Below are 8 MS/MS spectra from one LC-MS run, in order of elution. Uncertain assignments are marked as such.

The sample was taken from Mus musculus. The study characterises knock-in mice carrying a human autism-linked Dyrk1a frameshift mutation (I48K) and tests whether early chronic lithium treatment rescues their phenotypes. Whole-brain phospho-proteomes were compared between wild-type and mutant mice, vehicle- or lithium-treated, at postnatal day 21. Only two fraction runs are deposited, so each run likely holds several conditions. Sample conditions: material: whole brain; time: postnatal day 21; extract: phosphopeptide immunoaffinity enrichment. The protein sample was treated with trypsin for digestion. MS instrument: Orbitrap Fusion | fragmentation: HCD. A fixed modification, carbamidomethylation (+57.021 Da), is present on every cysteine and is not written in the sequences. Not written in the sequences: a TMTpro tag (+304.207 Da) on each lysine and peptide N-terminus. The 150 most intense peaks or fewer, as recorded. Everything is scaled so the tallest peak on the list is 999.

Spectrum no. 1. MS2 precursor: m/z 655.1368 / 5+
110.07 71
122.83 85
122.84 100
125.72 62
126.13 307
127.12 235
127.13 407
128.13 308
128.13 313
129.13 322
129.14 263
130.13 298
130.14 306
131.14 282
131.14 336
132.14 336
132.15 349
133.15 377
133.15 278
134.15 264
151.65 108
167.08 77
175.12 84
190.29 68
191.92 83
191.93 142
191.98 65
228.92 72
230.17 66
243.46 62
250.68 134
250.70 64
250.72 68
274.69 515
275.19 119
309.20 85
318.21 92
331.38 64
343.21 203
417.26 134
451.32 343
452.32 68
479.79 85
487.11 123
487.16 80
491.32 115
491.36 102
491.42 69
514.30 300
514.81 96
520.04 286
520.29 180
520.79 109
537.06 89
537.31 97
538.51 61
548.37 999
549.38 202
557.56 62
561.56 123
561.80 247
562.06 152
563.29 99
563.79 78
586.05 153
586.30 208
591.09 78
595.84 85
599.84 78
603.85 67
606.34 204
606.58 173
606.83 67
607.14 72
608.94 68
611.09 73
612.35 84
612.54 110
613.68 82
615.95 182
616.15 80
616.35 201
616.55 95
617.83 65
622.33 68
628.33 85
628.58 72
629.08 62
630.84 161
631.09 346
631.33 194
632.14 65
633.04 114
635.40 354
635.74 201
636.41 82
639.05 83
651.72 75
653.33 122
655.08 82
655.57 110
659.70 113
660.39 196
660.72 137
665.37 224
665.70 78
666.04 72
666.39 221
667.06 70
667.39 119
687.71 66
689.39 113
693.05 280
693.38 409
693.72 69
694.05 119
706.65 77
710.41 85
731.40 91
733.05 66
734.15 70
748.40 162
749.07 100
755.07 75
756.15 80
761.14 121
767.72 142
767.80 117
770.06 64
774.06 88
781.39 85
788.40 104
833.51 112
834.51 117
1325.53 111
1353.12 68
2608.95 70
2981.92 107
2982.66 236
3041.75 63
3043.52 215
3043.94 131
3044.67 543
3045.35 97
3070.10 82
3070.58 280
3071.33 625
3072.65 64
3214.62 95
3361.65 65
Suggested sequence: AQGQIRS(ph)PT(ph)KTHT(ph)PSPTSPK - 0.35 or AQGQIRS(ph)PTKTHT(ph)PS(ph)PTSPK - 0.20 or AQGQIRS(ph)PT(ph)KTHTPS(ph)PTSPK - 0.20 or AQGQIRS(ph)PT(ph)KT(ph)HTPSPTSPK - 0.05
These differ only in where the modification sits.
What each peak is, taking the likeliest candidate: 451.32: y1; 548.37: y2; 274.69: y2++; 635.40: y3; 318.21: y3++; 833.51: y5; 417.26: y5++; 689.39: b4; 479.79: b6++; 563.29: b7++; 309.20: y3-H2O++; 514.30: b7-H3PO4++; 653.33: b9-H3PO4++; 110.07: imm H; 126.13: reporter ion; 127.12: reporter ion; 127.13: reporter ion; 128.13: reporter ion; 128.13: reporter ion; 129.13: reporter ion; 129.14: reporter ion; 130.13: reporter ion; 130.14: reporter ion; 131.14: reporter ion; 131.14: reporter ion; 132.14: reporter ion; 132.15: reporter ion; 133.15: reporter ion; 133.15: reporter ion; 134.15: reporter ion; 275.19: y2++ isotope; 452.32: y1 isotope; 514.81: b7-H3PO4++ isotope; 549.38: y2 isotope; 563.79: b7++ isotope; 636.41: y3 isotope; 834.51: y5 isotope

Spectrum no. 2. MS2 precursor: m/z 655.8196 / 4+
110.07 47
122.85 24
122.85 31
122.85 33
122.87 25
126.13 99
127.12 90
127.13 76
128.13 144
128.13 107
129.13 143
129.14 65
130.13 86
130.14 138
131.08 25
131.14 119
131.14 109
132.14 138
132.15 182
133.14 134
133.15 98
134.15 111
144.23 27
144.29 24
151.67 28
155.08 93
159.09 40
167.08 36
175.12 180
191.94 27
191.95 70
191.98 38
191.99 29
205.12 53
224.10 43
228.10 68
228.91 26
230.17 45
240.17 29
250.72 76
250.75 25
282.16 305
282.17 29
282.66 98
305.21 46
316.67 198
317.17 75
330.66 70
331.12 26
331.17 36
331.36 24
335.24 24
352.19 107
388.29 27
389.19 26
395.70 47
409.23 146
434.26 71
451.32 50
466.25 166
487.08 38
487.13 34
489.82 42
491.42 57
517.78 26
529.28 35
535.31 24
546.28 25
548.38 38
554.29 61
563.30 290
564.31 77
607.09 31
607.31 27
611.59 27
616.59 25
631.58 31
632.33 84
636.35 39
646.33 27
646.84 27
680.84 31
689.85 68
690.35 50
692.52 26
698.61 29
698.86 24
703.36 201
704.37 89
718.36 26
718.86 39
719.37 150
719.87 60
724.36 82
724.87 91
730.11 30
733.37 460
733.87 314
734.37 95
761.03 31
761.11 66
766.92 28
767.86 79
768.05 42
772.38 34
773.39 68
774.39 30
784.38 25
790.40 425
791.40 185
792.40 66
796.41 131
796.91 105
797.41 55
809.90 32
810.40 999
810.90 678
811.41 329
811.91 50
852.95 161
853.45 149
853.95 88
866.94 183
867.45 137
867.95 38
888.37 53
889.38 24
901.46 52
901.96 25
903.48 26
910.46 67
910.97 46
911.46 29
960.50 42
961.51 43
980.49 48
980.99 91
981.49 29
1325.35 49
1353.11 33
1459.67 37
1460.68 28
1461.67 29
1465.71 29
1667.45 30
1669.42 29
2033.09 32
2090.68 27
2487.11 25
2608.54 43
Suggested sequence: ETTWERPSSSPGISAS(ph)PGPHR - 0.99
Modified residues: phosphorylation on S16
Molecular formula: C103[13C]7H172N31[15N]2O39P
Error: +3.4 ppm
Explained intensity: 75%
Protein's organism: Mus musculus
What each peak is: 175.12: y1; 409.23: y3; 205.12: y3++; 466.25: y4; 563.30: y5; 282.16: y5++; 888.37: y8; 434.26: b1; 535.31: b2; 636.35: b3; 554.29: b6++; 646.33: b8++; 689.85: b9++; 733.37: b10++; 810.40: b12++; 866.94: b13++; 910.46: b14++; 546.28: y5-NH3; 632.33: y6-H3PO4; 316.67: y6-H3PO4++; 703.36: y7-H3PO4; 352.19: y7-H3PO4++; 790.40: y8-H3PO4; 395.70: y8-H3PO4++; 903.48: y9-H3PO4; 960.50: y10-H3PO4; 529.28: y11-H3PO4++; 680.84: b9-H2O++; 724.36: b10-H2O++; 773.39: b11-NH3++; 901.46: b14-H2O++; 980.49: b16-H3PO4++; 155.08: internal PG; 389.19: internal PGPH; 110.07: imm H; 159.09: imm W; 305.21: cleaved tag; 126.13: reporter ion; 127.12: reporter ion; 127.13: reporter ion; 128.13: reporter ion; 128.13: reporter ion; 129.13: reporter ion; 129.14: reporter ion; 130.13: reporter ion; 130.14: reporter ion; 131.14: reporter ion; 131.14: reporter ion; 132.14: reporter ion; 132.15: reporter ion; 133.14: reporter ion; 133.15: reporter ion; 134.15: reporter ion; 282.66: y5++ isotope; 317.17: y6-H3PO4++ isotope; 564.31: y5 isotope; 646.84: b8++ isotope; 690.35: b9++ isotope; 704.37: y7-H3PO4 isotope; 724.87: b10-H2O++ isotope; 733.87: b10++ isotope; 734.37: b10++ 2nd isotope; 791.40: y8-H3PO4 isotope; 792.40: y8-H3PO4 2nd isotope; 810.90: b12++ isotope; 811.41: b12++ 2nd isotope; 811.91: b12++ 3rd isotope; 867.45: b13++ isotope; 867.95: b13++ 2nd isotope; 889.38: y8 isotope; 901.96: b14-H2O++ isotope; 910.97: b14++ isotope; 911.46: b14++ 2nd isotope; 961.51: y10-H3PO4 isotope; 980.99: b16-H3PO4++ isotope; 981.49: b16-H3PO4++ 2nd isotope

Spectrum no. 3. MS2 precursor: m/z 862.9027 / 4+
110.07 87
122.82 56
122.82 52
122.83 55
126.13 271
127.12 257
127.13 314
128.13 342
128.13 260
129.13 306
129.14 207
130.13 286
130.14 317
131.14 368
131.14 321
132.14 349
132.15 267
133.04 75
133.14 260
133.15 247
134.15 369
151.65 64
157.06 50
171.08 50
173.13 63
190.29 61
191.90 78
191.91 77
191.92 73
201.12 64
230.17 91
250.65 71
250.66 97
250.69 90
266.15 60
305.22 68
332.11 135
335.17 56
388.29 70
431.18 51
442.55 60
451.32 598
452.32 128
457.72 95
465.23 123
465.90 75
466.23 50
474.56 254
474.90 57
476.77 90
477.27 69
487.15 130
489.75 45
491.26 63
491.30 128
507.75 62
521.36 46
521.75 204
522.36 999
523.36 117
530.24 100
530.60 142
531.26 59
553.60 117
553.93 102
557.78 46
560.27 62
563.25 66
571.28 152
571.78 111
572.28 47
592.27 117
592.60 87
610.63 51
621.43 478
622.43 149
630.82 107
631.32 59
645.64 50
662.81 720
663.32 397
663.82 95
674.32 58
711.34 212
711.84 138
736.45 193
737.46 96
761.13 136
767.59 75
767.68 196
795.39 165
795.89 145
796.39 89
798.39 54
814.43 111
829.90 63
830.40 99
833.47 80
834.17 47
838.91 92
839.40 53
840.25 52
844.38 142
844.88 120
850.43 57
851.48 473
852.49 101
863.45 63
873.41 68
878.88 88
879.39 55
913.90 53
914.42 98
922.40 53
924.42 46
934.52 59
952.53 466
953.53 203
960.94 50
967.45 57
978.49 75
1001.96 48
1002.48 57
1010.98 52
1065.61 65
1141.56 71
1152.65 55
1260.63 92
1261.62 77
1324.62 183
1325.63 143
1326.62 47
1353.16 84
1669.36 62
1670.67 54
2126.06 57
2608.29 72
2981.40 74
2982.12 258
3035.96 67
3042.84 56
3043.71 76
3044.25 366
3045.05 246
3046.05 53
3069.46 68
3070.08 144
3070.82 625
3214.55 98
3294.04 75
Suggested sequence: GM(ox)HMHQVGGS(ph)PPASSTSSCSLTN(deam)DVAK - 0.90
Modified residues: oxidation on M2, phosphorylation on S10 and deamidation on N23
Molecular formula: C126[13C]14H229N36[15N]4O52PS3
Error: +1.8 ppm
Explained intensity: 66%
Protein's organism: Mus musculus
What each peak is: 451.32: y1; 522.36: y2; 621.43: y3; 736.45: y4; 851.48: y5; 952.53: y6; 476.77: y6++; 1065.61: y7; 1152.65: y8; 914.42: b5; 457.72: b5++; 521.75: b6++; 1141.56: b7; 571.28: b7++; 844.38: b13++; 563.25: b13+++; 592.27: b14+++; 833.47: y5-H2O; 934.52: y6-H2O; 491.26: b2-H2O; 850.43: b5-CH4SO; 978.49: b6-CH4SO; 1324.62: b10-H3PO4; 662.81: b10-H3PO4++; 711.34: b11-H3PO4++; 795.39: b13-H3PO4++; 838.91: b14-H3PO4++; 878.88: b14-H2O++; 922.40: b15-H2O++; 173.13: internal SL-CO; 201.12: internal SL; 266.15: internal PPA; 332.11: internal TN(deam)D; 431.18: internal TN(deam)DV; 110.07: imm H; 133.04: imm C(cam); 305.22: cleaved tag; 126.13: reporter ion; 127.12: reporter ion; 127.13: reporter ion; 128.13: reporter ion; 128.13: reporter ion; 129.13: reporter ion; 129.14: reporter ion; 130.13: reporter ion; 130.14: reporter ion; 131.14: reporter ion; 131.14: reporter ion; 132.14: reporter ion; 132.15: reporter ion; 133.14: reporter ion; 133.15: reporter ion; 134.15: reporter ion; 452.32: y1 isotope; 477.27: y6++ isotope; 523.36: y2 isotope; 571.78: b7++ isotope; 572.28: b7++ 2nd isotope; 622.43: y3 isotope; 663.32: b10-H3PO4++ isotope; 663.82: b10-H3PO4++ 2nd isotope; 711.84: b11-H3PO4++ isotope; 737.46: y4 isotope; 795.89: b13-H3PO4++ isotope; 796.39: b13-H3PO4++ 2nd isotope; 844.88: b13++ isotope; 852.49: y5 isotope; 879.39: b14-H2O++ isotope; 953.53: y6 isotope; 1325.63: b10-H3PO4 isotope; 1326.62: b10-H3PO4 2nd isotope

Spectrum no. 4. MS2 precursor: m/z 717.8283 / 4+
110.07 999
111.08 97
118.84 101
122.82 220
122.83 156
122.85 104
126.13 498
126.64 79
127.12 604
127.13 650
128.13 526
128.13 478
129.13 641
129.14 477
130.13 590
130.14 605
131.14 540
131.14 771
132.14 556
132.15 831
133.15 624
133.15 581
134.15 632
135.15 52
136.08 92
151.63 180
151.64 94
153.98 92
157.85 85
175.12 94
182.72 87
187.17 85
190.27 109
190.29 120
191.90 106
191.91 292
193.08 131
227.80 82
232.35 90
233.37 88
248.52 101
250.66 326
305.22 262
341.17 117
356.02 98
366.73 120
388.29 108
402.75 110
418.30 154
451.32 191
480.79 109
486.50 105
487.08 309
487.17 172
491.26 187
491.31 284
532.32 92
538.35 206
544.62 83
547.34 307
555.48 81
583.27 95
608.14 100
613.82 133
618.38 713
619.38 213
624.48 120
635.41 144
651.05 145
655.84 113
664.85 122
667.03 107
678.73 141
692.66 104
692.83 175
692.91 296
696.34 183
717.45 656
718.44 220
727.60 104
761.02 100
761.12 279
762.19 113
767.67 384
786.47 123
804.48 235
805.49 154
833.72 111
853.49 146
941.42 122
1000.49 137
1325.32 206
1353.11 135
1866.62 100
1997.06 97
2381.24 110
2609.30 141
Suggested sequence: LEAVSHTS(ph)DMHCGYGDSPSK isolated at M+2 - 0.50 or LEAVSHT(ph)SDMHCGYGDSPSK isolated at M+2 - 0.30 or LEAVSHTSDMHCGYGDS(ph)PSK isolated at M+2 - 0.10
These differ only in where the modification sits.
Protein's organism: Mus musculus
What each peak is, taking the likeliest candidate: 451.32: y1; 538.35: y2; 635.41: y3; 418.30: b1; 547.34: b2; 618.38: b3; 804.48: b5; 786.47: b5-H2O; 613.82: b9-H3PO4++; 692.83: p-H3PO4++++; 110.07: imm H; 136.08: imm Y; 305.22: cleaved tag; 126.13: reporter ion; 127.12: reporter ion; 127.13: reporter ion; 128.13: reporter ion; 128.13: reporter ion; 129.13: reporter ion; 129.14: reporter ion; 130.13: reporter ion; 130.14: reporter ion; 131.14: reporter ion; 131.14: reporter ion; 132.14: reporter ion; 132.15: reporter ion; 133.15: reporter ion; 133.15: reporter ion; 134.15: reporter ion; 135.15: reporter ion; 111.08: imm H isotope; 619.38: b3 isotope; 805.49: b5 isotope

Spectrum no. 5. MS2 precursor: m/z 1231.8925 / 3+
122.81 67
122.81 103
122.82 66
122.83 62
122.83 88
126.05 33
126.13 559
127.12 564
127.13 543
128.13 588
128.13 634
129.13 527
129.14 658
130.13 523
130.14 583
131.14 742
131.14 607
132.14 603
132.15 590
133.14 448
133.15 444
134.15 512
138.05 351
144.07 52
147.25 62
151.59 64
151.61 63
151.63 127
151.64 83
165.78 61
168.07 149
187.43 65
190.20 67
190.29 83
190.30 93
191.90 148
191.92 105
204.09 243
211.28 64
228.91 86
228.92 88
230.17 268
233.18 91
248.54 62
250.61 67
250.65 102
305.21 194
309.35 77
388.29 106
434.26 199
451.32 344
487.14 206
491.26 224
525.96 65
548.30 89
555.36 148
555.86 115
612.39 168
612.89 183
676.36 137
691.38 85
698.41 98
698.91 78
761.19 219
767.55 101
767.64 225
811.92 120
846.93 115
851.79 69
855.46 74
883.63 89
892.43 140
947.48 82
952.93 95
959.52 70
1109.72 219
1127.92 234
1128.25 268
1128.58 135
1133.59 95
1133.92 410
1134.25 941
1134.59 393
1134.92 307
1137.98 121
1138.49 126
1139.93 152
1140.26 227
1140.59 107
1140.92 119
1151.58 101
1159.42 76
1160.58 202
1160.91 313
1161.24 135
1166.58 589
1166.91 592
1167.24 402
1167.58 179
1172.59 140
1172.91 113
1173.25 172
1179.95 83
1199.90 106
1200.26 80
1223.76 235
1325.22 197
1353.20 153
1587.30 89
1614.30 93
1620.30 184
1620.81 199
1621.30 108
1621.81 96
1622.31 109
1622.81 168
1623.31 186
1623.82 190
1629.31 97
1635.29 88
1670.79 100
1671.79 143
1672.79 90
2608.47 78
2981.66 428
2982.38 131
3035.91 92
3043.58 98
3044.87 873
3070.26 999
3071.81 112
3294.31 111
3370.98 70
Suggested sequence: ENQSEGKGS(ph)DS(ph)DS(ph)EGDNPEKK - 0.85
Modified residues: phosphorylation on S9, phosphorylation on S11 and phosphorylation on S13
Molecular formula: C118[13C]28H240N31[15N]8O64P3
Error: -2.2 ppm
Explained intensity: 41%
Protein's organism: Mus musculus
What each peak is: 451.32: y1; 883.63: y2; 1109.72: y4; 555.36: y4++; 1223.76: y5; 612.39: y5++; 698.41: y7++; 434.26: b1; 548.30: b2; 676.36: b3; 892.43: b5; 691.38: b7++; 811.92: b10-H3PO4++; 952.93: b12-H3PO4++; 305.21: cleaved tag; 126.13: reporter ion; 127.12: reporter ion; 127.13: reporter ion; 128.13: reporter ion; 128.13: reporter ion; 129.13: reporter ion; 129.14: reporter ion; 130.13: reporter ion; 130.14: reporter ion; 131.14: reporter ion; 131.14: reporter ion; 132.14: reporter ion; 132.15: reporter ion; 133.14: reporter ion; 133.15: reporter ion; 134.15: reporter ion; 555.86: y4++ isotope; 612.89: y5++ isotope; 698.91: y7++ isotope

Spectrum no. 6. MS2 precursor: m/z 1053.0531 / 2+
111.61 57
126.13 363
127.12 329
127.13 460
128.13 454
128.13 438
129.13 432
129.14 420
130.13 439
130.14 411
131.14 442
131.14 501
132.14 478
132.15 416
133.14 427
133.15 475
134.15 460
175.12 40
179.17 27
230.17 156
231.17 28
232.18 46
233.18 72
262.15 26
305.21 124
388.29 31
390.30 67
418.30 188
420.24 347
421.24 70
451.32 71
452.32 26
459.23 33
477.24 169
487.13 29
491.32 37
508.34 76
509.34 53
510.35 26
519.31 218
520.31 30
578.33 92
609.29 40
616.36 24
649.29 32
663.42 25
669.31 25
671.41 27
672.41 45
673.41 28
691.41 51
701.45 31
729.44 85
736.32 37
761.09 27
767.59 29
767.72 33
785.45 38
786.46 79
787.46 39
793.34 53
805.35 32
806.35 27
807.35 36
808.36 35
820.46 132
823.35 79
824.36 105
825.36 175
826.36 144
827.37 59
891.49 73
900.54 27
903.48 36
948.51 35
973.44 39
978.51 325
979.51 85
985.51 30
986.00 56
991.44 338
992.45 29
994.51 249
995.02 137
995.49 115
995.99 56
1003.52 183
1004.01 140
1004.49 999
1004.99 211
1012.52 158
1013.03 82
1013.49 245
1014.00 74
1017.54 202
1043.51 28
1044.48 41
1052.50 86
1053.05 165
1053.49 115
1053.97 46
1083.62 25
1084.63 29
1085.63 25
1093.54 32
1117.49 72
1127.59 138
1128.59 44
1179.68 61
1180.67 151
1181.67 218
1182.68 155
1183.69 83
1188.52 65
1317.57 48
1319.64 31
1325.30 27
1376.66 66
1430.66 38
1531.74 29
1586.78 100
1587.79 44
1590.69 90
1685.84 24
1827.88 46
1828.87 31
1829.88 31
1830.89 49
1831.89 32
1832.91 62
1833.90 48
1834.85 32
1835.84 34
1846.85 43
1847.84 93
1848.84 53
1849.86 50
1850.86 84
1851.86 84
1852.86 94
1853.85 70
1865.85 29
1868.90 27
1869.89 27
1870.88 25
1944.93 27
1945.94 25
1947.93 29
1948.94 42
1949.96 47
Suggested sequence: DVPLGPEDPKEEDG - 0.99
Modified residues: only the fixed ones
Molecular formula: C79[13C]14H147N17[15N]4O33
Error: +4.5 ppm
Explained intensity: 50%
Protein's organism: Mus musculus
What each peak is: 978.51: y6; 1093.54: y7; 1319.64: y9; 1376.66: y10; 1586.78: y12; 420.24: b1; 519.31: b2; 616.36: b3; 729.44: b4; 1127.59: b8; 491.32: a2; 701.45: a4; 1053.05: p++; 305.21: cleaved tag; 126.13: reporter ion; 127.12: reporter ion; 127.13: reporter ion; 128.13: reporter ion; 128.13: reporter ion; 129.13: reporter ion; 129.14: reporter ion; 130.13: reporter ion; 130.14: reporter ion; 131.14: reporter ion; 131.14: reporter ion; 132.14: reporter ion; 132.15: reporter ion; 133.14: reporter ion; 133.15: reporter ion; 134.15: reporter ion; 421.24: b1 isotope; 520.31: b2 isotope; 979.51: y6 isotope; 1128.59: b8 isotope; 1587.79: y12 isotope

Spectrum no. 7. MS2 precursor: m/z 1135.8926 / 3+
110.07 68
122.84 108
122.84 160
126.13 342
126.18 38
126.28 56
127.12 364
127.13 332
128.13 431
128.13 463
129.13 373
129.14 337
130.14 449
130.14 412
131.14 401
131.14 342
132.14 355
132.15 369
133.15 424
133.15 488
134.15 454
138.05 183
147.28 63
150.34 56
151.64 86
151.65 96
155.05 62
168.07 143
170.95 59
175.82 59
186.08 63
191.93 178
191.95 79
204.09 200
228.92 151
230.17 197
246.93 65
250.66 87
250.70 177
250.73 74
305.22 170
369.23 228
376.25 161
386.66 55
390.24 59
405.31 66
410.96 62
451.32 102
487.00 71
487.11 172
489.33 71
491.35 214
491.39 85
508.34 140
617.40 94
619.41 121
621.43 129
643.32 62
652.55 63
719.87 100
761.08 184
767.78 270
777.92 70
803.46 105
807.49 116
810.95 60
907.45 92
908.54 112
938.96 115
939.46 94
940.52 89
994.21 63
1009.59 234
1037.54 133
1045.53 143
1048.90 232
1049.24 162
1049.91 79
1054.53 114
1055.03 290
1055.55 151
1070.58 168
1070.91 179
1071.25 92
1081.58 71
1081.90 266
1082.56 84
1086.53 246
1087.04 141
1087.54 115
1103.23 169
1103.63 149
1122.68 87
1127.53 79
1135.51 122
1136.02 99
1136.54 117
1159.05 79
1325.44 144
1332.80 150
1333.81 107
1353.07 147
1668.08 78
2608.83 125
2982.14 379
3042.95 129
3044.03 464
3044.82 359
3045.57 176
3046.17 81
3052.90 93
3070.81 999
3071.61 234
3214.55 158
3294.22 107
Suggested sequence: ALGAADLM(ox)EHHS(ph)GSQS(ph)PLLTTGELGK isolated at M+1 - 0.45 or ALGAADLM(ox)EHHSGS(ph)QS(ph)PLLTTGELGK isolated at M+1 - 0.35 or ALGAADLM(ox)EHHS(ph)GS(ph)QSPLLTTGELGK isolated at M+1 - 0.10
These differ only in where the modification sits.
Protein's organism: Mus musculus
What each peak is, taking the likeliest candidate: 451.32: y1; 508.34: y2; 621.43: y3; 807.49: y5; 908.54: y6; 1009.59: y7; 1122.68: y8; 1332.80: y10; 376.25: b1; 489.33: b2; 617.40: b4; 803.46: b6; 110.07: imm H; 305.22: cleaved tag; 126.13: reporter ion; 127.12: reporter ion; 127.13: reporter ion; 128.13: reporter ion; 128.13: reporter ion; 129.13: reporter ion; 129.14: reporter ion; 130.14: reporter ion; 130.14: reporter ion; 131.14: reporter ion; 131.14: reporter ion; 132.14: reporter ion; 132.15: reporter ion; 133.15: reporter ion; 133.15: reporter ion; 134.15: reporter ion; 1333.81: y10 isotope

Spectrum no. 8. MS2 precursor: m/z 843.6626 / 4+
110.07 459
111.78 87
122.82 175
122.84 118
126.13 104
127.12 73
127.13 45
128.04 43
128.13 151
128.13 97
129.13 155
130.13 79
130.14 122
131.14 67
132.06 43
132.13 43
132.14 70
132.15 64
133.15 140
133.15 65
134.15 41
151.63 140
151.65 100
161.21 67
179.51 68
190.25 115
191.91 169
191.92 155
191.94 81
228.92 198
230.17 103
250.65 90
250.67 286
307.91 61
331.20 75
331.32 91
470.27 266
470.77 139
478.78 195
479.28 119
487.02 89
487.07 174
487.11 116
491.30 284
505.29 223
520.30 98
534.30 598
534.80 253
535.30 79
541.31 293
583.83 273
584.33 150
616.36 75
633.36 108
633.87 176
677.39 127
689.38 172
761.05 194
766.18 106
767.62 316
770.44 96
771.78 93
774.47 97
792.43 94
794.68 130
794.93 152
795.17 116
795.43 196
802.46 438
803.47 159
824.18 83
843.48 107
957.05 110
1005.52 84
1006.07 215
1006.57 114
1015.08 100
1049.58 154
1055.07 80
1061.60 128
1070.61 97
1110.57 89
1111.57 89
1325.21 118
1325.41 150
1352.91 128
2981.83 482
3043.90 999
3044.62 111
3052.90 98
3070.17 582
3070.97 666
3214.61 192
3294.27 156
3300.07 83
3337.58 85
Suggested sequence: AEPSLHQVVLQPSRLS(ph)PLTQS(ph)PLSS(ph)R - 0.20 or AEPSLHQVVLQPSRLS(ph)PLTQS(ph)PLS(ph)SR - 0.15 or AEPSLHQVVLQPS(ph)RLSPLTQS(ph)PLSS(ph)R - 0.05 or AEPSLHQVVLQPS(ph)RLSPLTQS(ph)PLS(ph)SR - 0.05
These differ only in where the modification sits.
What each peak is, taking the likeliest candidate: 505.29: b2; 689.38: b4; 802.46: b5; 470.27: b6++; 534.30: b7++; 583.83: b8++; 633.36: b9++; 616.36: b14+++; 541.31: y5-H3PO4; 1049.58: b7-H2O; 1015.08: b16-H3PO4++; 1055.07: b16-H2O++; 774.47: a5; 110.07: imm H; 126.13: reporter ion; 127.12: reporter ion; 127.13: reporter ion; 128.13: reporter ion; 128.13: reporter ion; 129.13: reporter ion; 130.13: reporter ion; 130.14: reporter ion; 131.14: reporter ion; 132.14: reporter ion; 132.15: reporter ion; 133.15: reporter ion; 133.15: reporter ion; 134.15: reporter ion; 470.77: b6++ isotope; 534.80: b7++ isotope; 535.30: b7++ 2nd isotope; 584.33: b8++ isotope; 803.47: b5 isotope